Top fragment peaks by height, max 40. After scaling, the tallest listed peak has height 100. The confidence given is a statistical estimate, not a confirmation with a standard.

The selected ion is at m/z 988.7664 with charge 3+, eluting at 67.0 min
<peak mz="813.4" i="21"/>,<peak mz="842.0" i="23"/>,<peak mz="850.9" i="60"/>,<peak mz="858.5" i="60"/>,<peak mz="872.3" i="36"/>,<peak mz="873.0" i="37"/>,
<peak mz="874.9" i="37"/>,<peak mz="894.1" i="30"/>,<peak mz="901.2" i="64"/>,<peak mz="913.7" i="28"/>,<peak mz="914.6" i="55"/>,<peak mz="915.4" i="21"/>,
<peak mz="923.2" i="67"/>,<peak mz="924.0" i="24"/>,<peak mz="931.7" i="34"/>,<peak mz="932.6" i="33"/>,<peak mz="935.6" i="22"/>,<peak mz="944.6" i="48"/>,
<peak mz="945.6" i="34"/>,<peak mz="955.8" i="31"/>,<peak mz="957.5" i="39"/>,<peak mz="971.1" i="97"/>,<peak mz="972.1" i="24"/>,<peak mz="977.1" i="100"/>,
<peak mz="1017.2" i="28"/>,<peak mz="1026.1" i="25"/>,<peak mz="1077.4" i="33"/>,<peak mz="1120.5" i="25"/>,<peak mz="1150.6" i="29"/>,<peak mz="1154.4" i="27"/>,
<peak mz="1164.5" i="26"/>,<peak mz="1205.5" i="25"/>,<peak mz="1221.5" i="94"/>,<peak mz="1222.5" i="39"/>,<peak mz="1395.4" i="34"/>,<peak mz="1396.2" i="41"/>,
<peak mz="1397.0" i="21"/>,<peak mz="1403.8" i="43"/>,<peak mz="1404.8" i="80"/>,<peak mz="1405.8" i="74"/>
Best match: [TMTpro]-SYGSGGGSYGSGGGGGGHGSYGSGSSSGGYR, probability 90%
Mods: a TMTpro tag on the N-terminus
Formula: C115[13C]7H175N37[15N]2O48
Theoretical neutral mass: 2963.2627 Da
Error: +4.9 ppm
Intensity explained: 49%
Bond coverage: 10 of 30
Protein: Keratin, type II cytoskeletal 1 (KRT1, P04264)
Organism: Homo sapiens
Termini: one end was not made by the enzyme
Order taken from the database: G3-G6, G7-S8, G10-S11, G12-H18, G22-R31
Annotation:
914.6: y10
1077.4: y11
1164.5: y12
1221.5: y13
850.9: y20^2+
923.2: y22^2+
1205.5: y29^2+
858.5: y30^3+
813.4: b6
957.5: b8
1120.5: b9
872.3: b18^2+
901.2: b19^2+
944.6: b20^2+
1026.1: b21^2+
842.0: y20-H2O^2+
935.6: b20-H2O^2+
1017.2: b21-H2O^2+
915.4: y10 M+1
1222.5: y13 M+1

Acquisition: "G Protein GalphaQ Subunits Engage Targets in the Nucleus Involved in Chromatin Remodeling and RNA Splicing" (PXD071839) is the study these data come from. Sample: Homo sapiens. The protease here was trypsin. Fragmentation by CID; spectra measured on Orbitrap Fusion. Fragment masses are of low resolution, good to about 0.5 m/z.